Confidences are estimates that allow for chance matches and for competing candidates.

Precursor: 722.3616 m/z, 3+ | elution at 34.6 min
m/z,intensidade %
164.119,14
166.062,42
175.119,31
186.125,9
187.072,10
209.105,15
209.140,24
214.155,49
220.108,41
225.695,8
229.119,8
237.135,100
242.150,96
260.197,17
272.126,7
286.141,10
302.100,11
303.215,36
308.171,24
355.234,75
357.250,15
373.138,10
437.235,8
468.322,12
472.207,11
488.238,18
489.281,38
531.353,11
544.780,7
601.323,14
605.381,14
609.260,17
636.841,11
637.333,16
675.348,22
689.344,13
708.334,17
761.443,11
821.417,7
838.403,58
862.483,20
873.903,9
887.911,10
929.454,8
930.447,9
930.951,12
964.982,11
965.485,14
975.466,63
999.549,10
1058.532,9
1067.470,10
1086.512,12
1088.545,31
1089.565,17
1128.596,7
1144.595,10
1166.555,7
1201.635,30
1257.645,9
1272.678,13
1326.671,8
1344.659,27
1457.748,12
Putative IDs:
1. VHADGEVISEEHTTEGTLLK (high, 99%)
Mods: none | Formula: C92H149N25O35 | Mass error: -0.8 ppm | Explained intensity: 31% | Bonds covered: 13 of 19 | Species: Streptomyces peucetius | Residues whose order the peaks leave open: D4-E6, T14-E15, G16-L18, L19-K20
Peak annotations:
| m/z | ion |
|---|---|
| 260.197 | y(2) |
| 531.353 | y(5) |
| 761.443 | y(7) |
| 862.483 | y(8) |
| 999.549 | y(9) |
| 1128.596 | y(10) |
| 1257.645 | y(11) |
| 1344.659 | y(12) |
| 1457.748 | y(13) |
| 929.454 | y(17)++ |
| 964.982 | y(18)++ |
| 689.344 | y(19)+++ |
| 237.135 | b(2) |
| 308.171 | b(3) |
| 609.260 | b(6) |
| 708.334 | b(7) |
| 821.417 | b(8) |
| 1166.555 | b(11) |
| 1326.671 | y(12)-H2O |
| 887.911 | b(17)-H2O++ |
| 209.140 | a(2) |
| 286.141 | int GEV |
| 302.100 | int DGE |
| 373.138 | int ADGE |
| 965.485 | y(18)++ M+1 |

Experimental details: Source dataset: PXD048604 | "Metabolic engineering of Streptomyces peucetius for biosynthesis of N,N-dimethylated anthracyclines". Source species: Streptomyces peucetius subsp. caesius. Peptides were produced with trypsin as the protease. Instrument: Q Exactive HF, HCD.